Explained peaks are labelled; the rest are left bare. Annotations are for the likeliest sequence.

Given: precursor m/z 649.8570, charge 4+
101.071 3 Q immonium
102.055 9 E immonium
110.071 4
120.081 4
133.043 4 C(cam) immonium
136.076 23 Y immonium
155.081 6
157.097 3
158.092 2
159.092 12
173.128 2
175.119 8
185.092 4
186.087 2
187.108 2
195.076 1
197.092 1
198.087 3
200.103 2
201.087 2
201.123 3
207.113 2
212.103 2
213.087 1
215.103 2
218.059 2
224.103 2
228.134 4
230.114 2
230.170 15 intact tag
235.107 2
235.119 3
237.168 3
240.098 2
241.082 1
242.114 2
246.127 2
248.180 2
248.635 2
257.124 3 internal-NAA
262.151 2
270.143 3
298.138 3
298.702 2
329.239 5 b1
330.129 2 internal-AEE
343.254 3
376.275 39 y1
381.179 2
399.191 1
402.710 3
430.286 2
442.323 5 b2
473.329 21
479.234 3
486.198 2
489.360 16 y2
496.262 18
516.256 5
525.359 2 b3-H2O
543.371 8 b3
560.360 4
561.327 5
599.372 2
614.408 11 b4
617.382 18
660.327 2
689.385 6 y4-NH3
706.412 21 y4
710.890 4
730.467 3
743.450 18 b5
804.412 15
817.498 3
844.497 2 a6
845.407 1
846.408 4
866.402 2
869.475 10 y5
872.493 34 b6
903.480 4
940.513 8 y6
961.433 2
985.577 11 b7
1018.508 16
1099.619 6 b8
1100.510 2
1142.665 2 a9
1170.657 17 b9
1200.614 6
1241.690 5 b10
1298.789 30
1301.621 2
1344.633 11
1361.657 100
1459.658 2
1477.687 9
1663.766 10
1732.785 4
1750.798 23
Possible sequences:
- (+229.16)-VLTAEELNAAQTSVAYGC(+57.02)IK(+229.16) (99%)
Error: +0.2 ppm
Cleavages seen: 15 of 19
From protein: Arginine--tRNA ligase, cytoplasmic (RARS1, P54136)
Protein positions: 485-504
Precursor neutral mass: 2595.399 Da
Order not fixed by the main ion series: Q11-V14, G17-C18

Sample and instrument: Sampled organism(s): Homo sapiens. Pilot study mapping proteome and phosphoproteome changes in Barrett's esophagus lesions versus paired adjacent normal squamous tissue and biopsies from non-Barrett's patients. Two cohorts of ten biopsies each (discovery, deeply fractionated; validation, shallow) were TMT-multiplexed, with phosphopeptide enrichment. Sample conditions: material: esophageal biopsy; multiplexed: Barrett's esophagus, paired adjacent normal and non-Barrett's control biopsies. The digest was prepared with trypsin. Data acquired on Q Exactive HF-X. Fragments with a clear isotope pattern were recalculated as singly charged ions.